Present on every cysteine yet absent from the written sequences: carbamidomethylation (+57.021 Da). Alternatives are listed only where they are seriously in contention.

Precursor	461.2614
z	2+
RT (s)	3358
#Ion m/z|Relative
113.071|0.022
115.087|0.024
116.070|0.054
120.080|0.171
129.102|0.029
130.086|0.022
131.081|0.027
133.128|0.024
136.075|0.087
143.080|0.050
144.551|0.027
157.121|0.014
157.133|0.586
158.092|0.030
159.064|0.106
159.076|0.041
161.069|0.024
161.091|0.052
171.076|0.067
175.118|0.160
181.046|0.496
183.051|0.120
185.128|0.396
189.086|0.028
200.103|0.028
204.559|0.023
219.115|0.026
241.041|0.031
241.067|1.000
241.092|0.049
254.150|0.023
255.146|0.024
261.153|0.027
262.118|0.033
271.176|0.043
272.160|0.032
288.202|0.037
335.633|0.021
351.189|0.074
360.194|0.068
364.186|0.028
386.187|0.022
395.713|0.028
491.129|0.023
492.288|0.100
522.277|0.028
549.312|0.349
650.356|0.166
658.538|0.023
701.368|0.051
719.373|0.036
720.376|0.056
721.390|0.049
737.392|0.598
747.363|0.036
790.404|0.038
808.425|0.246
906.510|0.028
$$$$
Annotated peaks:
175.118 y1 +R
288.202 y2 +L
492.288 y4 +GF
549.312 y5 +G
650.356 y6 +T
737.392 y7 +S
808.425 y8 +A
185.128 b2 +LA
272.160 b3 +S
158.092 y1-NH3
271.176 y2-NH3
719.373 y7-H2O
360.194 y7-H2O++
395.713 y8-H2O++
254.150 b3-H2O
157.133 a2
131.081 AS-CO internal
159.076 AS internal
161.091 ST-CO internal
171.076 ST-H2O internal
189.086 ST internal
262.118 GGF internal
120.080 imm(F)
Candidate sequences:
1) LASTGGFLR, probability 99%
PTMs: none
Calculated mass: 920.5080 Da
Bond coverage: 7 of 8
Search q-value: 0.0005
Observed mass: 920.508 Da
Stretches of unproven order: G6-F7

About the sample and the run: The proteins had been digested by trypsin. Acquisition: HCD on Q Exactive.